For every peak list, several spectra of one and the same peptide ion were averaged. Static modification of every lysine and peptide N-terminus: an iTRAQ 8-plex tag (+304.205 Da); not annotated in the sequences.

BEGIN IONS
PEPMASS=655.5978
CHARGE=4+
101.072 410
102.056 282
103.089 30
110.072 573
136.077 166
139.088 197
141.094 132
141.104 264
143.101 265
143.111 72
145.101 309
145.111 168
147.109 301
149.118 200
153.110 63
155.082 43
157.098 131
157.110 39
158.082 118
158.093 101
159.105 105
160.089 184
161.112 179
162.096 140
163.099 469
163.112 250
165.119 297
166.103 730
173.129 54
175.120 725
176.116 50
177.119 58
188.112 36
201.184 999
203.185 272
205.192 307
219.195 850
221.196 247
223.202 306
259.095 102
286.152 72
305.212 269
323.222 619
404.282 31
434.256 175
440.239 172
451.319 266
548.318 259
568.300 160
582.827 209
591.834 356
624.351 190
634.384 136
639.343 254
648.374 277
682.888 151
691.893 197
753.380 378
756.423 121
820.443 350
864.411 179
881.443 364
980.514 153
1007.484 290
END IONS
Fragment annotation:
175.120,y1
440.239,y3
568.300,y4
639.343,y5
753.380,y6
881.443,y7
980.514,y8
434.256,b1
548.318,b4(2+)
591.834,b5(2+)
648.374,b6(2+)
691.893,b7(2+)
820.443,b9(2+)
157.110,y1-H2O
158.093,y1-NH3
286.152,y2-NH3
864.411,y7-NH3
582.827,b5-H2O(2+)
682.888,b7-H2O(2+)
101.072,imm. Q
102.056,imm. E
110.072,imm. H
305.212,cleaved tag
Best hit: EKNN[+0.9840]SLSQEVQNAQHQR
Estimated probability: 0.55
Lower-ranked matches: EKN[+0.9840]NSLSQEVQNAQHQR - 0.45
These differ only in where the modification sits.
Taxon: Escherichia coli

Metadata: Species: Escherichia coli. Fragmentation by HCD.